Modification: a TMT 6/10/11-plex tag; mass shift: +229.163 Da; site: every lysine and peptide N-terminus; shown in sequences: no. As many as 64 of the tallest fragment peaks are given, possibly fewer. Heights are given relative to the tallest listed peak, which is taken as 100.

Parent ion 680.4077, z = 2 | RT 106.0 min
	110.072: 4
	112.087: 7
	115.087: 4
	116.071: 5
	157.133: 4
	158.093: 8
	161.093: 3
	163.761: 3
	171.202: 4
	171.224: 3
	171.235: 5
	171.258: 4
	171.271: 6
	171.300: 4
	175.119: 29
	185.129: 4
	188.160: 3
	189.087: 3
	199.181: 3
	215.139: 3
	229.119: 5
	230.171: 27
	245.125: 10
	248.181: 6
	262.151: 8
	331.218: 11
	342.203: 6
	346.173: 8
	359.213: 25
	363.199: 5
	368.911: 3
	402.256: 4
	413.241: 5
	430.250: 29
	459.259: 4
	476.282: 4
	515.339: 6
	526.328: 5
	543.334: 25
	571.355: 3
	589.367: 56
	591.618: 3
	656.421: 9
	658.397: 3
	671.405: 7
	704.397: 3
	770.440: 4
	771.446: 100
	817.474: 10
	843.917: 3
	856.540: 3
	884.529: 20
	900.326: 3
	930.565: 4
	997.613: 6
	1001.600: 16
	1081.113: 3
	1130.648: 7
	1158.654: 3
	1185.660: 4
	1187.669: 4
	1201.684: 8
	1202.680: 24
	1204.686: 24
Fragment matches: 175.12 -> y1 +R | 262.15 -> y2 +S | 363.20 -> y3 +T | 476.28 -> y4 +I | 589.37 -> y5 +I | 704.40 -> y6 +D | 817.47 -> y7 +L | 930.57 -> y8 +I | 1001.60 -> y9 +A | 359.21 -> b1 +E | 430.25 -> b2 +A | 543.33 -> b3 +I | 656.42 -> b4 +L | 771.45 -> b5 +D | 884.53 -> b6 +I | 997.61 -> b7 +I | 158.09 -> y1-NH3 | 245.13 -> y2-NH3 | 346.17 -> y3-NH3 | 459.26 -> y4-NH3 | 571.36 -> y5-H2O | 331.22 -> a1 | 402.26 -> a2 | 515.34 -> a3 | 856.54 -> a6 | 671.41 -> precursor-H2O²⁺ | 157.13 -> internal AI-CO | 161.09 -> internal TS-CO | 185.13 -> internal AI | 189.09 -> internal TS | 215.14 -> internal IT | 229.12 -> internal LD | 342.20 -> internal ILD | 413.24 -> internal AILD | 112.09 -> imm. R-NH3 | 230.17 -> whole tag
Peptide candidates: {"EAILDIITSR": "99%"}
PTMs: only the fixed ones
Monoisotopic mass: 1358.7972 Da
Precursor mass error: +2.7 ppm
Share of listed intensity explained: 76%
Observed mass: 1358.801 Da
Residues the ladder does not order: none

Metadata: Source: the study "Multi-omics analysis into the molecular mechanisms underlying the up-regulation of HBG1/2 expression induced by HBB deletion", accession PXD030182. The material is from Homo sapiens. The peptides come from proteins digested with trypsin. The instrument was LTQ Orbitrap, and the fragmentation method was HCD.